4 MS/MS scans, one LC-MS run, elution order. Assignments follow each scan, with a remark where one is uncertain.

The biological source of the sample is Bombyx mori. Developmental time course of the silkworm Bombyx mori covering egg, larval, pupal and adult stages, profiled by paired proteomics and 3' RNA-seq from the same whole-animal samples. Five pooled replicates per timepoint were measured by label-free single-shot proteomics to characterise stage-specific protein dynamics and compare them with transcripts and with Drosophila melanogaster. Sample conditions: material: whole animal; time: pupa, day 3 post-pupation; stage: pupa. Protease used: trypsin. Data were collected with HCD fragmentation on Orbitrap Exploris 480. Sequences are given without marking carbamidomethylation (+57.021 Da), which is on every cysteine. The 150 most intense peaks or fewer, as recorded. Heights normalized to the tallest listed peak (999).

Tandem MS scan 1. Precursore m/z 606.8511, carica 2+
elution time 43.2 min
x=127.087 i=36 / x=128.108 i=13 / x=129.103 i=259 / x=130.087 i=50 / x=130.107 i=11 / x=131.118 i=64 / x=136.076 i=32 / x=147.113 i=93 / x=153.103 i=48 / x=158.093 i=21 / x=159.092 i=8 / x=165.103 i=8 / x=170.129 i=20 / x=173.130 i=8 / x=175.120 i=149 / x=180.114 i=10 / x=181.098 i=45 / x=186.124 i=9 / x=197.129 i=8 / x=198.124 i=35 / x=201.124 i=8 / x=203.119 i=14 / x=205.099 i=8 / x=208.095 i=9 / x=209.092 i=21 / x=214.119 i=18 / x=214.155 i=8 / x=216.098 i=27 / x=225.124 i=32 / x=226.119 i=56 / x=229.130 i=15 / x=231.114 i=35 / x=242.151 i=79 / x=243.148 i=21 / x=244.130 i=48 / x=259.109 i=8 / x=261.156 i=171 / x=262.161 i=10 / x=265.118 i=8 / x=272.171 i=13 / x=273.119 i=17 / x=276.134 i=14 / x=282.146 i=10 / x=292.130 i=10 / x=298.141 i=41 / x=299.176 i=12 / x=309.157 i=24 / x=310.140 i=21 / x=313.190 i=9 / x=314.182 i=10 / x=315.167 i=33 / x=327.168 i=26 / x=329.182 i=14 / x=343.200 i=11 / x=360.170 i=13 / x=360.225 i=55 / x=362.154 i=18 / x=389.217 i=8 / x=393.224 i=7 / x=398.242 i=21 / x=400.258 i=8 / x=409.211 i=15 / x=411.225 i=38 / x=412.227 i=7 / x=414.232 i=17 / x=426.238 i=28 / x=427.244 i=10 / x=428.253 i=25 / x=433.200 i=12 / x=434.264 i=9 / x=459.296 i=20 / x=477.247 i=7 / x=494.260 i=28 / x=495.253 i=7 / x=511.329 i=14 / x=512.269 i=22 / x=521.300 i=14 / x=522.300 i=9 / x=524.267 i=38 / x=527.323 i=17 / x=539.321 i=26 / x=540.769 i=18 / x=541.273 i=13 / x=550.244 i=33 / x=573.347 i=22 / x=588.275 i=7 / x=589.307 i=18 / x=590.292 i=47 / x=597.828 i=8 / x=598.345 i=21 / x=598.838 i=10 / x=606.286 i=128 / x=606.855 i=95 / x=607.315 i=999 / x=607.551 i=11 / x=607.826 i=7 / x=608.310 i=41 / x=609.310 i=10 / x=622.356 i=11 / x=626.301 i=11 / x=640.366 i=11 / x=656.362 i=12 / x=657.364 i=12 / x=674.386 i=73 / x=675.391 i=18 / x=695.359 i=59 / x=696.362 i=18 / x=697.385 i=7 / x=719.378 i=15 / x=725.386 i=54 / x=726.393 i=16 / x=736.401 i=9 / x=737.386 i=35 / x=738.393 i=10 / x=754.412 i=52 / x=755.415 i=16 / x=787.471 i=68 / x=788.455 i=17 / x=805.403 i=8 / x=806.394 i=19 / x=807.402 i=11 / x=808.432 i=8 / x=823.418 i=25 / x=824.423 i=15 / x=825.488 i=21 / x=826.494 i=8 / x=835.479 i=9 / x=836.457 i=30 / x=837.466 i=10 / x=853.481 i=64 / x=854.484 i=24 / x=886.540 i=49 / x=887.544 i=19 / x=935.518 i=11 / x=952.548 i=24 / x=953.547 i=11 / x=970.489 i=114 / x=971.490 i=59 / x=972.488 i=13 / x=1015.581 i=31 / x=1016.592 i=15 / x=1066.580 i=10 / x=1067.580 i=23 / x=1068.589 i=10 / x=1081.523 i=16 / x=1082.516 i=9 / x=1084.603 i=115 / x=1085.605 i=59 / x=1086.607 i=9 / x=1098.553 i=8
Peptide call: KS[Dehydrated]EVITNVVNK
Confidence in the match: 0.90
Modifications: dehydration on S2; Calculated mass: 1211.6874 Da; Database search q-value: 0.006
Peak annotations:
y1-H2O 129.103
y1-NH3 130.087
y1-H2O isotope 130.107
y1 147.113
a2 170.129
b2-H2O 180.114
b2-NH3 181.098
int NV-CO 186.124
b2 198.124
int NV 214.119
int TN 216.098
y2-H2O 243.148
y2-NH3 244.130
y2 261.156
y2 isotope 262.161
int S[Dehydrated]EV 298.141
a3 299.176
b3-H2O 309.157
b3-NH3 310.140
int NVV 313.190
int TNV 315.167
b3 327.168
y6-NH3++ 329.182
y3-NH3 343.200
y3 360.225
a4 398.242
b4-NH3 409.211
int S[Dehydrated]EVI 411.225
int S[Dehydrated]EVI isotope 412.227
b4 426.238
b4 isotope 427.244
int VITN 428.253
y4 459.296
a5 511.329
b5 539.321
precursor-NH3++ 598.345
precursor++ 606.855
b6-H2O 622.356
b6 640.366
y6-NH3 657.364
y6 674.386
y6 isotope 675.391
b7-H2O 736.401
b7-NH3 737.386
b7-NH3 isotope 738.393
b7 754.412
b7 isotope 755.415
y7 787.471
a8 825.488
a8 isotope 826.494
b8-NH3 836.457
b8-NH3 isotope 837.466
b8 853.481
b8 isotope 854.484
y8 886.540
y8 isotope 887.544
b9-NH3 935.518
b9 952.548
b9 isotope 953.547
y9 1015.581
y9 isotope 1016.592
y10-NH3 1067.580
y10-NH3 isotope 1068.589
y10 1084.603
y10 isotope 1085.605
y10 2nd isotope 1086.607

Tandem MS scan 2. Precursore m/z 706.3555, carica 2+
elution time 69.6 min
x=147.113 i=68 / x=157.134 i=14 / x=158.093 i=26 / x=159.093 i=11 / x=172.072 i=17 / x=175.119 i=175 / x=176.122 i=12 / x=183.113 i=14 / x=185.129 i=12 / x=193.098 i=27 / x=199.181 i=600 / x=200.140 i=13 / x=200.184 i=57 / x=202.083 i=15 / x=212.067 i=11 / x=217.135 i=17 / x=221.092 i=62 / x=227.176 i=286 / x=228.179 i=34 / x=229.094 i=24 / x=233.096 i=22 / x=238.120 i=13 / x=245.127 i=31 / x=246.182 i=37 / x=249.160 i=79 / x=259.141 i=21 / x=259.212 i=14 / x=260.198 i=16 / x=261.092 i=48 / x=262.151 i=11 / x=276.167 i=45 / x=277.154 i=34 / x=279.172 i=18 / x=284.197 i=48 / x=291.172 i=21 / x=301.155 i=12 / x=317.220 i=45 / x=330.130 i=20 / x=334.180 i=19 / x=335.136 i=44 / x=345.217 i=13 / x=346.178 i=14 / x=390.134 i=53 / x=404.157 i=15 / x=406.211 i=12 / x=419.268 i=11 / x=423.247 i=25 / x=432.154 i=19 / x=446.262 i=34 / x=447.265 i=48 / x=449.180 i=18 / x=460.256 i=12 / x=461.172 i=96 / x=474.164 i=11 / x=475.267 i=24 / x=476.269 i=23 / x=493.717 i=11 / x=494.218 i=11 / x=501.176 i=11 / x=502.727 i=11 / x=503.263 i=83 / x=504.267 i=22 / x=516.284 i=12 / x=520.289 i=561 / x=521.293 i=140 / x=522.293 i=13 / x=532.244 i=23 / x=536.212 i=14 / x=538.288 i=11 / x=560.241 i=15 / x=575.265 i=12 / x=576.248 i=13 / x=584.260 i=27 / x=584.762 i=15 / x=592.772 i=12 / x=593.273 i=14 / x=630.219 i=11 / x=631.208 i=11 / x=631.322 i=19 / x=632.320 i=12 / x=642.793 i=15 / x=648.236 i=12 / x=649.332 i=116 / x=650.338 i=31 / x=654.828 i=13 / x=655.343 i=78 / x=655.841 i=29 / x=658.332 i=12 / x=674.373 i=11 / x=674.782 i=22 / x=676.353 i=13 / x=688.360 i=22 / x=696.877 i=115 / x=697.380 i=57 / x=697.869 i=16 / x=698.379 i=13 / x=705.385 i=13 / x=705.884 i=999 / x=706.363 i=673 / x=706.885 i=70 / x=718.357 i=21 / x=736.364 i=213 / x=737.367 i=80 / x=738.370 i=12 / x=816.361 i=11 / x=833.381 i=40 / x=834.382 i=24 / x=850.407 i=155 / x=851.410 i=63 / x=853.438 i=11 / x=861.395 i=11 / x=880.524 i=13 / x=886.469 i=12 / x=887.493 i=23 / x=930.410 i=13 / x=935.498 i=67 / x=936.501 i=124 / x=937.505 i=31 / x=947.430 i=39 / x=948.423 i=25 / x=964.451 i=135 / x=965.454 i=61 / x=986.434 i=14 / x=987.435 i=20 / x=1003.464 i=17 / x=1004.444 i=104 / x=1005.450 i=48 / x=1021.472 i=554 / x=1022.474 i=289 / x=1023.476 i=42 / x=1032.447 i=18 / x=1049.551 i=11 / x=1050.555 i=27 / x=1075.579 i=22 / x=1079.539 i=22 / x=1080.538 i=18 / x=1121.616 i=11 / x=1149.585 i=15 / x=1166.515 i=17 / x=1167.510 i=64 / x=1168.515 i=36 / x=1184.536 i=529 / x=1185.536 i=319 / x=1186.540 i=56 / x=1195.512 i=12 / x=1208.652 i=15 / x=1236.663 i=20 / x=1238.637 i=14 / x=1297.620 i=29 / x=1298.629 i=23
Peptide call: LLYGNNSEPFTR isolated at M+1
Confidence in the match: 0.99
Modifications: none; Calculated mass: 1409.6939 Da; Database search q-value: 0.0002
Peak annotations:
y1-NH3 158.093
int GN 172.072
y1 175.119
y1 isotope 176.122
int YG-CO 193.098
a2 199.181
a2 isotope 200.184
int NS 202.083
int PF-CO 217.135
int YG 221.092
b2 227.176
b2 isotope 228.179
int NN 229.094
int PF 245.127
int LY-CO 249.160
y2-NH3 259.141
y2 276.167
int LY 277.154
int LYG 334.180
int YGN 335.136
int PFT 346.178
y3-NH3 406.211
a4 419.268
b4 447.265
int YGNN 449.180
y9-NH3++ 502.727
y4-NH3 503.263
y4-NH3 isotope 504.267
y4 520.289
y4 isotope 521.293
y4 2nd isotope 522.293
y10-NH3++ 584.260
y10-NH3++ isotope 584.762
y10++ 592.772
y10++ isotope 593.273
y5-H2O 631.322
y5-H2O isotope 632.320
y5 649.332
y5 isotope 650.338
y6-H2O 718.357
y6 736.364
y6 isotope 737.367
y6 2nd isotope 738.370
y7-NH3 833.381
y7-NH3 isotope 834.382
y7 850.407
y7 isotope 851.410
y8-NH3 947.430
y8 964.451
y8 isotope 965.454
y9-H2O 1003.464
y9-NH3 1004.444
y9-NH3 isotope 1005.450
y9 1021.472
y9 isotope 1022.474
y9 2nd isotope 1023.476
y10-H2O 1166.515
y10-NH3 1167.510
y10-NH3 isotope 1168.515
y10 1184.536
y10 isotope 1185.536
y10 2nd isotope 1186.540
y11 1297.620
y11 isotope 1298.629

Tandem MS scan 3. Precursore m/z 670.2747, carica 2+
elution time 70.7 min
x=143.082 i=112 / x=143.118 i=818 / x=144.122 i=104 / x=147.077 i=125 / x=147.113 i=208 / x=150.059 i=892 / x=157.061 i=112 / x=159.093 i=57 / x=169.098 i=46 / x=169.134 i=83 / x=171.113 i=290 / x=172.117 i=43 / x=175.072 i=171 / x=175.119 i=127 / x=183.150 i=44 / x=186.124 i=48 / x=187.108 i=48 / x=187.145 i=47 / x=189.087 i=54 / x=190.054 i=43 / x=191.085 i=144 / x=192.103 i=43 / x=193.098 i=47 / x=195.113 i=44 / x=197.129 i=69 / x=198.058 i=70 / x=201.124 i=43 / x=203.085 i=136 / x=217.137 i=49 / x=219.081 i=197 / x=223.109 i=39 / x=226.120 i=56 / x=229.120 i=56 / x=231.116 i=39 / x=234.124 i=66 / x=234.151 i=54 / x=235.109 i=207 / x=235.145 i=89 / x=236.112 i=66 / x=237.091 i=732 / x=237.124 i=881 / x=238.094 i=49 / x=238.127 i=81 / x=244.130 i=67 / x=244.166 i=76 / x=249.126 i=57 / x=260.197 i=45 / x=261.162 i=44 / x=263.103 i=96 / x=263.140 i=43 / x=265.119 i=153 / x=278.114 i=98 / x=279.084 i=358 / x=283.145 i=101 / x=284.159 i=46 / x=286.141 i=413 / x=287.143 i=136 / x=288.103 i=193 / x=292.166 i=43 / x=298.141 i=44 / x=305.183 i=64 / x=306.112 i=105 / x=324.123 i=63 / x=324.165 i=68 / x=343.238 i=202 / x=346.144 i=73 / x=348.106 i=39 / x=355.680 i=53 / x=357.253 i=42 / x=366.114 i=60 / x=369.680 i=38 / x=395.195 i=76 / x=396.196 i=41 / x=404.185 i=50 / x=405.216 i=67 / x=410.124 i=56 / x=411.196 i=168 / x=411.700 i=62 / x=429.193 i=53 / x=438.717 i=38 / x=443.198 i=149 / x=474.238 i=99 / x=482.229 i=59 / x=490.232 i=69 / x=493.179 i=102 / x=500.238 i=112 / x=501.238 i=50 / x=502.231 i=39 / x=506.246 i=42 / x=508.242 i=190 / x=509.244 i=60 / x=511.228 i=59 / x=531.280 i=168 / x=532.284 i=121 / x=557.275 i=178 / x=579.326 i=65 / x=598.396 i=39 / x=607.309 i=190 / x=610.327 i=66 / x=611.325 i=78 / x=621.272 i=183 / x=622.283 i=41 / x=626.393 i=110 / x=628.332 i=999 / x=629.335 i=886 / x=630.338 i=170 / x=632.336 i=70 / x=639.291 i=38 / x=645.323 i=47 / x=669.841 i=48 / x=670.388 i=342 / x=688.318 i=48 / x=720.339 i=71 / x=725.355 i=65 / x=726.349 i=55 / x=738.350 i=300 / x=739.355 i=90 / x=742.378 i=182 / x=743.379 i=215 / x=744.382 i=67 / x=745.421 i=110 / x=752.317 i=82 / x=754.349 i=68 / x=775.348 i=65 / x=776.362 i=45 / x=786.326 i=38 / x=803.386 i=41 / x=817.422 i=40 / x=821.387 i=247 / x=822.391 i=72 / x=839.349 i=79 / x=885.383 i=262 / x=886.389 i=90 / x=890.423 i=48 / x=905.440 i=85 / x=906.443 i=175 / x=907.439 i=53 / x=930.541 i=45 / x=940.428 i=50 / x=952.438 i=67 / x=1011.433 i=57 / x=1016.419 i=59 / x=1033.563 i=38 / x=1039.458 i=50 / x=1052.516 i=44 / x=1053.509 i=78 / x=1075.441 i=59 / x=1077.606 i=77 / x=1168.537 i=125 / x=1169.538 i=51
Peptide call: TYKDVMM[Oxidation]MSSM
Confidence in the match: 0.95
Modifications: oxidation on M7; Calculated mass: 1338.5328 Da; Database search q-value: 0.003
Peak annotations:
y1 150.059
y2-H2O 219.081
y2 237.091
a2 237.124
y2 isotope 238.094
a2 isotope 238.127
b2 265.119
y3-H2O 306.112
y3 324.123
int DVM 346.144
int M[Oxidation]MS-H2O 348.106
int M[Oxidation]MS 366.114
b6++ 369.680
int MM[Oxidation]M 410.124
b7++ 443.198
int KDVM 474.238
b4-H2O 490.232
int DVMM[Oxidation] 493.179
b4 508.242
b4 isotope 509.244
b5 607.309
b6-H2O 720.339
b6 738.350
b6 isotope 739.355
b7-CH4SO 821.387
b7-CH4SO isotope 822.391
b7 885.383
b7 isotope 886.389
y9-CH4SO 1011.433
b8 1016.419
b9-CH4SO 1039.458
y9 1075.441

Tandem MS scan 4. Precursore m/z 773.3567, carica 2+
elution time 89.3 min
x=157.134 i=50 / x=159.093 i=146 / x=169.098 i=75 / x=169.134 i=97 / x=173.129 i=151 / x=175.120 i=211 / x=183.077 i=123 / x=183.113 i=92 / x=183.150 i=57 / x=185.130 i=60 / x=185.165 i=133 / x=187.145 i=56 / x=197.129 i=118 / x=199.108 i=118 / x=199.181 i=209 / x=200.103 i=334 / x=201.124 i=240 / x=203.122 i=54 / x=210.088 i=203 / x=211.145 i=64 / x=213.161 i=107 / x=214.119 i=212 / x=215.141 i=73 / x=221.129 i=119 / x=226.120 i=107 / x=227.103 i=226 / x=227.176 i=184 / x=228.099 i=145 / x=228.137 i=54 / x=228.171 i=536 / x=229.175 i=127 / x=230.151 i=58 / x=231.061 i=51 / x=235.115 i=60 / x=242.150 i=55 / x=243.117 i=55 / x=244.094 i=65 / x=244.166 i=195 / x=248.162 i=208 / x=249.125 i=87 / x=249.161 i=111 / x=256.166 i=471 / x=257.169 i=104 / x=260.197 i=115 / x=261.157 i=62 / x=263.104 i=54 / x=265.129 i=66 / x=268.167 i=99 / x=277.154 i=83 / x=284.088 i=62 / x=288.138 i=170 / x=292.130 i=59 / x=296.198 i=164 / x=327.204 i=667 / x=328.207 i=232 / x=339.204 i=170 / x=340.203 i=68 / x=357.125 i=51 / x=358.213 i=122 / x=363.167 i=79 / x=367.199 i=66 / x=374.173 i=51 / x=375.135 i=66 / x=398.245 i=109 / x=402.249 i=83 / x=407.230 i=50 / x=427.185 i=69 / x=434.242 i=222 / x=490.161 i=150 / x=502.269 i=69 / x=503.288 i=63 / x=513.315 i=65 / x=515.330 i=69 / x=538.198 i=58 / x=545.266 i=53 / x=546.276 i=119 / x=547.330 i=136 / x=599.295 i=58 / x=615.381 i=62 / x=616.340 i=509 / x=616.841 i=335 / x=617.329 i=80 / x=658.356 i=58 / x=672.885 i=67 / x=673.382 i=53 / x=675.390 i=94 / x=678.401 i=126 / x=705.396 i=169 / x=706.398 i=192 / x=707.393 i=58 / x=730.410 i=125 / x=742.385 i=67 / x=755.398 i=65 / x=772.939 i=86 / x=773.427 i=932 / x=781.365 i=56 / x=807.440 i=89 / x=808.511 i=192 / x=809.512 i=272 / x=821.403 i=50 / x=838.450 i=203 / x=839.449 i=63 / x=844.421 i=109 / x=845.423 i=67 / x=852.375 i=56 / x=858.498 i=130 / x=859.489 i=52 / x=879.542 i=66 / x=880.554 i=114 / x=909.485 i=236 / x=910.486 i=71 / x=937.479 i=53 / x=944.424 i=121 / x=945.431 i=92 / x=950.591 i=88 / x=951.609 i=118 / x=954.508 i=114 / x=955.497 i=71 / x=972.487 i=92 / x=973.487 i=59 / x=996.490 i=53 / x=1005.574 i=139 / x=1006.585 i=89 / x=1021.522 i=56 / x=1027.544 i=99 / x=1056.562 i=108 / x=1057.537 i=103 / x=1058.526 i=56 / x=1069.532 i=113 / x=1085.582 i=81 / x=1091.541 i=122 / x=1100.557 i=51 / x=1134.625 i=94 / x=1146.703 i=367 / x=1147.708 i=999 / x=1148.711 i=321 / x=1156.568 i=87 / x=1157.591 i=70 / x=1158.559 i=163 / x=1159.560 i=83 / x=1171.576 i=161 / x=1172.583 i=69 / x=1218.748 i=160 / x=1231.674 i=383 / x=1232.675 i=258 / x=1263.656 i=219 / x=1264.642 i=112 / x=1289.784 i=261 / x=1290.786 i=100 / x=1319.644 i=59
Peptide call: [Formyl]-NTMDFAYQLWTK
Confidence in the match: 0.40
Also possible: anything else - 0.60
Peak annotations:
Imm-W 159.093
y2-H2O 230.151
b2 244.094
y2 248.162
b3-H2O 357.125
b3 375.135
y3 434.242
b4 490.161
y4 547.330
y5-NH3 658.356
y5 675.390
y6 838.450
y6 isotope 839.449
y7 909.485
y7 isotope 910.486
y8 1056.562
y9 1171.576
y9 isotope 1172.583